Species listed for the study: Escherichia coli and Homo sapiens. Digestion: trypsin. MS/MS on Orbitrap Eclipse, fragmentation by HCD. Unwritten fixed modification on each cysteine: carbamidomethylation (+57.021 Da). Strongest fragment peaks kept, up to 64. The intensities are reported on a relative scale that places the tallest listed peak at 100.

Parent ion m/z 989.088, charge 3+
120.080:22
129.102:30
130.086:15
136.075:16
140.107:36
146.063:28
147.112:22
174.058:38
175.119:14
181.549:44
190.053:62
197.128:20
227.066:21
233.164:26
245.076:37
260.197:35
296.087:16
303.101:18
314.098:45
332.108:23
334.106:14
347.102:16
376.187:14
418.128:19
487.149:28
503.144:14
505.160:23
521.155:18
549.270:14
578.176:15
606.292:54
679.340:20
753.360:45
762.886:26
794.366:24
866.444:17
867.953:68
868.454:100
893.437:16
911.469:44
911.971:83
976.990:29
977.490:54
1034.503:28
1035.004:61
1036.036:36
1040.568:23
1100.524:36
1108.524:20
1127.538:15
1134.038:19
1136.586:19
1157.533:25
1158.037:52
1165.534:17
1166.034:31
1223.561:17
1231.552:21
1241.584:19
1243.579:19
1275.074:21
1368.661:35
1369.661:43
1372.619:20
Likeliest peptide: (ac)-MEDSMDM(ox)DMSPLRPQNYLFGCELK - 70% or (ac)-MEDSM(ox)DMDMSPLRPQNYLFGCELK - 30%
These differ only in where the modification sits.
Fragment assignments (best match): imm F = 120.08; y1-H2O+ = 129.10; y1-NH3+ = 130.09; imm Y = 136.08; a1+ = 146.06; y1+ = 147.11; b1+ = 174.06; y2+ = 260.20; b2+ = 303.10; EDS-H2O internal = 314.10; EDS internal = 332.11; DSM internal = 334.11; GCE internal = 347.10; b3+ = 418.13; b4-H2O+ = 487.15; b4+ = 505.16; y4+ = 549.27; y5+ = 606.29; y6+ = 753.36; y12++ = 762.89; y7+ = 866.44; y14++ = 867.95; y14++ iso1 = 868.45; y15++ = 911.47; y15++ iso1 = 911.97; y16++ = 976.99; y16++ iso1 = 977.49; y17++ = 1034.50; y17++ iso1 = 1035.00; y19++ = 1165.53; y19++ iso1 = 1166.03; y11+ = 1368.66; y11+ iso1 = 1369.66